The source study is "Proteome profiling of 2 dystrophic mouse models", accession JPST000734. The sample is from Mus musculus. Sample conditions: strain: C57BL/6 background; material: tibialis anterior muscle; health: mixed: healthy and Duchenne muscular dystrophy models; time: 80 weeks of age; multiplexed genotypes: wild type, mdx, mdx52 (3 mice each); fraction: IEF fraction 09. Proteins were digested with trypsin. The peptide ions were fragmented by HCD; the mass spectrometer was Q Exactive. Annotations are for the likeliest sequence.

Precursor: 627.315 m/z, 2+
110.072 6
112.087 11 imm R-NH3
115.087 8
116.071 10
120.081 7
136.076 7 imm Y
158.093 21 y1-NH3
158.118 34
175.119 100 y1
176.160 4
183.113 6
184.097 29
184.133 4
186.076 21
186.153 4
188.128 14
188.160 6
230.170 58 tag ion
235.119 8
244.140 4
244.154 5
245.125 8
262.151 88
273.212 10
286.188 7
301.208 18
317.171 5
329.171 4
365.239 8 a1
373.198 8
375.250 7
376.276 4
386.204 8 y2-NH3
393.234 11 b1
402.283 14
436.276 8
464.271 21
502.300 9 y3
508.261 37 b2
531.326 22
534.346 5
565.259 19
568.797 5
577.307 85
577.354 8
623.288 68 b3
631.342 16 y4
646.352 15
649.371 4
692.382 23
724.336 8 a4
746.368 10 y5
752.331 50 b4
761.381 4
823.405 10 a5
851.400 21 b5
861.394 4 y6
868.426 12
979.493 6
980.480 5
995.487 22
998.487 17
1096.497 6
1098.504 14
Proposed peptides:
1) [+229.1629]-YDDEVK[+100.0160]R (90%)
Formula: C51[13C]4H85N12[15N]O20
Theoretical neutral mass: 1252.6138 Da
Matched intensity: 41%
Cleavages seen: 6 of 6
Protein match: NADH dehydrogenase [ubiquinone] iron-sulfur protein 3, mitochondrial (Ndufs3, Q9DCT2)
Observed mass: 1252.615 Da
Order taken from the database: none